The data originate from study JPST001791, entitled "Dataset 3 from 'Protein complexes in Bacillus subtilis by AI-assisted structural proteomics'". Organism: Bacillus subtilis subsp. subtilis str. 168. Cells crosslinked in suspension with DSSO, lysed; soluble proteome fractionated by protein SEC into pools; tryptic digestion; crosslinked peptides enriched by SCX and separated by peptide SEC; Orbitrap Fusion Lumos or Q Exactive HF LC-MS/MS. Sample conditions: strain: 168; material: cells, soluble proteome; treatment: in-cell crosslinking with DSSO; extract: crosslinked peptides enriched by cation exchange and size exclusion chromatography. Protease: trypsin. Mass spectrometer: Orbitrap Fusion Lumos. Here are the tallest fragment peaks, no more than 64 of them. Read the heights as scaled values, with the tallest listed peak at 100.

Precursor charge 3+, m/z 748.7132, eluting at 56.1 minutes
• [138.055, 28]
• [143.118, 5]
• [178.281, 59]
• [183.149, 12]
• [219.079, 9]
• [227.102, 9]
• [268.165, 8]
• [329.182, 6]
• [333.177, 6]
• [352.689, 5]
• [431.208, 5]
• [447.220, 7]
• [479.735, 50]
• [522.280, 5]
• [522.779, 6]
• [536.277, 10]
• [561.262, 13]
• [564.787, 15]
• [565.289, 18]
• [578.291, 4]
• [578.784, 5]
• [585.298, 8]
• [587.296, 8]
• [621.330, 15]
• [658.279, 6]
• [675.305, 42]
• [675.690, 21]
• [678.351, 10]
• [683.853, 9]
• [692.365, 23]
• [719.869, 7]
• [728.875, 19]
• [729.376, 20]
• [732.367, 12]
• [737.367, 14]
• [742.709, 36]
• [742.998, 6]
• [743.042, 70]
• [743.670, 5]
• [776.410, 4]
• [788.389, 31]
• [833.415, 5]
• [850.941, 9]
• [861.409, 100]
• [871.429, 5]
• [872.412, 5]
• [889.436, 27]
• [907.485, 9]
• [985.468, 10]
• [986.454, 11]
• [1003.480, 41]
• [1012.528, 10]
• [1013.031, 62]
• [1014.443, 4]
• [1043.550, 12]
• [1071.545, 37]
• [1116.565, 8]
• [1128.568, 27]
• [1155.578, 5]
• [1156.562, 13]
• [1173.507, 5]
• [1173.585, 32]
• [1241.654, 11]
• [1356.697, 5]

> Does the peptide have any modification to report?
None to report.

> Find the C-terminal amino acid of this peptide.
Lysine (K)

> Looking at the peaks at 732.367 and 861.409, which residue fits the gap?
The residue matching the gap of 129.042 is glutamate (E), residue mass 129.043.

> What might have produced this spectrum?
AIRDEFEPIGLNTLNNNGEK
Estimated confidence: almost certain, 99%
Close rivals: none

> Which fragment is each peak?
333.177 y3, 447.220 y4, 561.262 y5, 675.305 y6, 788.389 y7, 889.436 y8, 1003.480 y9, 1116.565 y10, 1173.585 y11, 587.296 y11(2+), 692.365 y13(2+), 585.298 b5, 732.367 b6, 861.409 b7, 431.208 b7(2+), 479.735 b8(2+), 1071.545 b9, 536.277 b9(2+), 1128.568 b10, 564.787 b10(2+), 1241.654 b11, 621.330 b11(2+), 678.351 b12(2+), 728.875 b13(2+), 658.279 y6-NH3, 871.429 y8-H2O, 872.412 y8-NH3, 985.468 y9-H2O, 986.454 y9-NH3, 1155.578 y11-H2O, 1156.562 y11-NH3, 578.291 y11-H2O(2+), 578.784 y11-NH3(2+), 683.853 y13-NH3(2+), 719.869 b13-H2O(2+), 776.410 b14-H2O(2+), 833.415 a7, 1043.550 a9, 742.709 p-H2O(3+), 743.042 p-NH3(3+), 227.102 int. EP, 268.165 int. PIG, 329.182 int. LNT, 565.289 b10(2+) isotope, 729.376 b13(2+) isotope

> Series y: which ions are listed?
y3, y4, y5, y6, y7, y8, y9, y10, y11 and y13.

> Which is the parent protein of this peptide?
Protein hit (hit, O07513), residues 74 to 93.

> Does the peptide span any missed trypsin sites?
Yes, 1: after R3.